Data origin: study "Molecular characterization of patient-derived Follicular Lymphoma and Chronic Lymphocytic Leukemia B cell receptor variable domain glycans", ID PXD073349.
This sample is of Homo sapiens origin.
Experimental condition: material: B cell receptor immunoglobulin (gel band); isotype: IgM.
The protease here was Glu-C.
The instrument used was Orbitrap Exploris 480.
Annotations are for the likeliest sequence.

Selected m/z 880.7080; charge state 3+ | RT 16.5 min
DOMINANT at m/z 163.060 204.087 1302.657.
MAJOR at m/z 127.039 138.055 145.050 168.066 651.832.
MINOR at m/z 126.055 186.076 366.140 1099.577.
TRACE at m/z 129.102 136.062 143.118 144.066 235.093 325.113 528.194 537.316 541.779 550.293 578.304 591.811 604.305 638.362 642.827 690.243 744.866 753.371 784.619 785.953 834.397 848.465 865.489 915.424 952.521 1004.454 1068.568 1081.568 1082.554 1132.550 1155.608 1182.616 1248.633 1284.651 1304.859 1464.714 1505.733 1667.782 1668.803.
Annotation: 204.087 (ox HexNAc), 1302.657 (Y1), 138.055 (ox HexNAc fragment), 168.066 (ox HexNAc-2H2O), 651.832 (Y1^2+), 1099.577 (Y0), 366.140 (ox HexHexNAc), 186.076 (ox HexNAc-H2O), 753.371 (Y2^2+), 834.397 (Y3^2+), 1505.733 (Y2), 865.489 (b8), 528.194 (ox Hex2HexNAc), 144.066 (ox HexNAc fragment), 550.293 (Y0^2+), 235.093 (y2), 537.316 (b5), 1667.782 (Y3), 848.465 (b8-17), 638.362 (b6), 143.118 (a2), 952.521 (b9), 915.424 (Y4^2+)
Interpretation: AVKTHTN(+1540.53)ISE
Probability: 0.90
PTMs: an N-glycan of composition HexNAc2Hex7 on N7; Molecular formula: C104H174N16O62; Calculated monoisotopic mass: 2639.0955 Da; Intensity explained: 63%; Order not shown by the fragments: A1-H5, N7-I8